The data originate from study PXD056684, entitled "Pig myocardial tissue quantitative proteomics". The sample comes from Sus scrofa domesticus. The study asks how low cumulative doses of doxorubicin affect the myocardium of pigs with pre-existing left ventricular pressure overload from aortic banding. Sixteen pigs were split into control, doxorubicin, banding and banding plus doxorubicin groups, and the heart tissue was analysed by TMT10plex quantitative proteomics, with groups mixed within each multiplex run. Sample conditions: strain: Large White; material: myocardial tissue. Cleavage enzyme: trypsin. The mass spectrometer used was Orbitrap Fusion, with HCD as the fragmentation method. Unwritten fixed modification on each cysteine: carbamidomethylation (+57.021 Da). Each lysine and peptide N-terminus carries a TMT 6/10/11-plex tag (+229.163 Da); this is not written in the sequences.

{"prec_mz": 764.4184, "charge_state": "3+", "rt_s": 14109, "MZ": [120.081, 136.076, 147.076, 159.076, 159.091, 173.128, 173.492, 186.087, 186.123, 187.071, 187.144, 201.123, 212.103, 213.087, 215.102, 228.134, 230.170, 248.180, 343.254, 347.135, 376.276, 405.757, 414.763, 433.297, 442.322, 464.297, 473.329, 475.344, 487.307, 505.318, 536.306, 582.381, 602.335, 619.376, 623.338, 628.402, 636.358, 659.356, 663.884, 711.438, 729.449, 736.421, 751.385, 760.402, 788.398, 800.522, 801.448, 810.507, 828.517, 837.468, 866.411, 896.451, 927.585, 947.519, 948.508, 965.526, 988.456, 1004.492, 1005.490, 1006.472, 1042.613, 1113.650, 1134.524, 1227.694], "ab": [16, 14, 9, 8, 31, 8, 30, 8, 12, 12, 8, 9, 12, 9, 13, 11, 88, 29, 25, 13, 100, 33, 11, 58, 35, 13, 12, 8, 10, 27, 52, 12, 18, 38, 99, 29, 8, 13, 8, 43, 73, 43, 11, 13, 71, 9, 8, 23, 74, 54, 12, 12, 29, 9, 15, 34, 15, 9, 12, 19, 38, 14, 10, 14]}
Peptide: GLSDGEW(+31.99)QLVLNVWGK (0.90)
Formula: C99[13C]8H165N23[15N]2O30 | Theoretical neutral mass: 2290.2363 Da | Precursor error: -1.3 ppm | Stretches of unproven order: G1-S3, L9-V13
Fragment assignments:
imm W 159.091
tag ion 230.170
y1 376.276
y2 433.297
b3 487.307
b4 602.335
y3 619.376
b5 659.356
a6 760.402
b6 788.398
b7-H2O 988.456
b7 1006.472
b8 1134.524